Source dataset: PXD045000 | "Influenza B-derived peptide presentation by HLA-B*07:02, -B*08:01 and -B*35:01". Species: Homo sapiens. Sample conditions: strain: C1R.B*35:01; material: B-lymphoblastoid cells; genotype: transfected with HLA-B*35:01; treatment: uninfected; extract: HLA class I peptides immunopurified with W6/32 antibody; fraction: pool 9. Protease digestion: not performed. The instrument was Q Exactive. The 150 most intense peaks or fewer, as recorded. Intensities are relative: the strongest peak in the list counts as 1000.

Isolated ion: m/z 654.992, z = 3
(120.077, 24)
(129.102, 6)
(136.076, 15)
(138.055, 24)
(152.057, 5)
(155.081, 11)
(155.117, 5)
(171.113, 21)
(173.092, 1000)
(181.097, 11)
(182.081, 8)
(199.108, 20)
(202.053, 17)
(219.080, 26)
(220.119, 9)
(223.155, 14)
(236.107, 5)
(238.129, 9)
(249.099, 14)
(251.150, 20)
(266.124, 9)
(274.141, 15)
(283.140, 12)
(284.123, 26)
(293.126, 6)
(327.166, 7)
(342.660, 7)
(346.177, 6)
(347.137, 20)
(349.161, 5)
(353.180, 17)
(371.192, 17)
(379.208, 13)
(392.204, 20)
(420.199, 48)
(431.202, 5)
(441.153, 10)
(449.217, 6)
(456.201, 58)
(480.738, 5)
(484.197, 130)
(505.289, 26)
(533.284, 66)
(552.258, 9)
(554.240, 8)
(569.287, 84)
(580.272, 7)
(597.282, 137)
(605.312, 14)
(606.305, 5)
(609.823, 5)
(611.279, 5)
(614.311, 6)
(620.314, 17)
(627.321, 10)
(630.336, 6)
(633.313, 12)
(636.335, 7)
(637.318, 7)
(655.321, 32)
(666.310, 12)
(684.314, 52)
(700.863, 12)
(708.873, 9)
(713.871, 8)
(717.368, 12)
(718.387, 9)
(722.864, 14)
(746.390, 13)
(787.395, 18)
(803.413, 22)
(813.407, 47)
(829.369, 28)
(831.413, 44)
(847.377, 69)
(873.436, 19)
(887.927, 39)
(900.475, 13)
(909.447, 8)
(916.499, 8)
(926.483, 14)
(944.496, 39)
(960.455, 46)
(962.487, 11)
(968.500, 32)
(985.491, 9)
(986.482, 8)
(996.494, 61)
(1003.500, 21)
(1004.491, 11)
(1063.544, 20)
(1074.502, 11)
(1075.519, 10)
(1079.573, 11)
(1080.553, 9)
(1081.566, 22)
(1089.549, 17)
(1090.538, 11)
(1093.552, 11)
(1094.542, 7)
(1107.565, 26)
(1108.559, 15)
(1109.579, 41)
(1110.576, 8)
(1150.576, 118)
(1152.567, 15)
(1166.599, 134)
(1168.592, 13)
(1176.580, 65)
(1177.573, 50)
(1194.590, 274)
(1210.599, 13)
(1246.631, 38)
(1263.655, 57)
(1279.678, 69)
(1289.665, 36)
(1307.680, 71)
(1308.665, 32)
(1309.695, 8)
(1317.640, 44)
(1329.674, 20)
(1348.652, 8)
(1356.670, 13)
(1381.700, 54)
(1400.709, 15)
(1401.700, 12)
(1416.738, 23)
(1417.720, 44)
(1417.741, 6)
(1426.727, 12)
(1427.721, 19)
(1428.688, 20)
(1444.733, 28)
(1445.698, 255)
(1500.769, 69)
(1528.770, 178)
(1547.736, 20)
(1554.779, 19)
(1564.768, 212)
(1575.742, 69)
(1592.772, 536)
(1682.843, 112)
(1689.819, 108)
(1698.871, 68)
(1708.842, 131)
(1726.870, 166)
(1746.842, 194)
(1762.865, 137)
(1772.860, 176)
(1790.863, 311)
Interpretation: AM[Oxidation]QHISYLNSRQFPTPG, probability 0.99
Mods: oxidation on M2
Elemental formula: C86H131N25O26S
Theoretical neutral mass: 1961.9418 Da
From protein: Calsyntenin-1 (CLSTN1, O94985)
Protein positions: 601-617
Taxon: Homo sapiens
Fragment assignments: 136.076 -> imm. Y, 155.081 -> y2-H2O, 171.113 -> internal PT-CO, 173.092 -> y2, 181.097 -> internal PT-H2O, 199.108 -> internal PT, 219.080 -> b2, 223.155 -> internal HI-CO, 238.129 -> internal QH-CO, 251.150 -> internal HI, 266.124 -> internal QH, 274.141 -> y3, 283.140 -> b3-CH4SO, 342.660 -> b6++, 346.177 -> internal FPT, 347.137 -> b3, 353.180 -> y4-H2O, 371.192 -> y4, 379.208 -> internal QHI, 420.199 -> b4-CH4SO, 456.201 -> a4, 480.738 -> b8++, 484.197 -> b4, 533.284 -> b5-CH4SO, 569.287 -> a5, 597.282 -> b5, 620.314 -> b6-CH4SO, 666.310 -> b6-H2O, 684.314 -> b6, 829.369 -> b7-H2O, 847.377 -> b7, 960.455 -> b8, 985.491 -> y9-H2O, 1003.500 -> y9, 1074.502 -> b9, 1317.640 -> b11, 1381.700 -> b12-CH4SO, 1445.698 -> b12, 1528.770 -> b13-CH4SO, 1564.768 -> a13, 1575.742 -> b13-NH3, 1592.772 -> b13, 1689.819 -> b14, 1726.870 -> y15-H2O, 1762.865 -> a15, 1772.860 -> b15-H2O, 1790.863 -> b15